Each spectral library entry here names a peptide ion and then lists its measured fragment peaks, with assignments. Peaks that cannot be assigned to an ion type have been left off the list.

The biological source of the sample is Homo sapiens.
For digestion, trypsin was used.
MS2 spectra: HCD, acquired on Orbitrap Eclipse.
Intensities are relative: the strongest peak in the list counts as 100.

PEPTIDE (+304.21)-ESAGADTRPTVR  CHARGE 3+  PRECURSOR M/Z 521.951
158.09 (I=2) y1-NH3
175.12 (I=12) y1
236.65 (I=2) y4++
258.16 (I=2) int. TR
274.19 (I=1) y2
305.21 (I=2) tag ion
314.70 (I=1) y5++
356.22 (I=2) y6-H2O++
356.71 (I=1) y6-NH3++
365.22 (I=100) y6++
434.26 (I=4) b1
455.26 (I=2) y4-NH3
456.26 (I=2) int. TRPT
472.29 (I=19) y4
503.28 (I=1) b2-H2O
515.95 (I=2) parent-H2O+++
546.78 (I=2) b8++
565.80 (I=6) y11++
592.32 (I=3) b3
611.36 (I=1) y5-NH3
645.83 (I=2) b10++
649.35 (I=5) b4
695.36 (I=2) b11++
712.41 (I=4) y6-NH3
720.38 (I=3) b5
729.43 (I=6) y6
827.43 (I=3) y7-NH3
835.41 (I=24) b6
898.47 (I=1) y8-NH3
955.49 (I=3) y9-NH3
1113.56 (I=3) y11-NH3
How sure: secure

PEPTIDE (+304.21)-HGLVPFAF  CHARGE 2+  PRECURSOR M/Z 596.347
110.07 (I=2) imm(H)
120.08 (I=20) imm(F)
166.09 (I=14) y1
169.13 (I=1) int. VP-CO
197.13 (I=3) int. VP
217.13 (I=80) int. PF-CO
219.11 (I=9) y2-H2O
237.12 (I=9) y2
245.13 (I=60) int. PF
305.21 (I=8) tag ion
316.17 (I=27) int. PFA
344.20 (I=2) int. VPF
347.22 (I=2) b4-H2O++
356.23 (I=35) b4++
384.19 (I=3) y3
404.75 (I=4) b5++
414.28 (I=8) a1
442.27 (I=22) b1
471.30 (I=2) a2
481.24 (I=8) y4
499.29 (I=69) b2
584.38 (I=32) a3
612.38 (I=100) b3
683.45 (I=21) a4
693.44 (I=2) b4-H2O
711.45 (I=62) b4
How sure: secure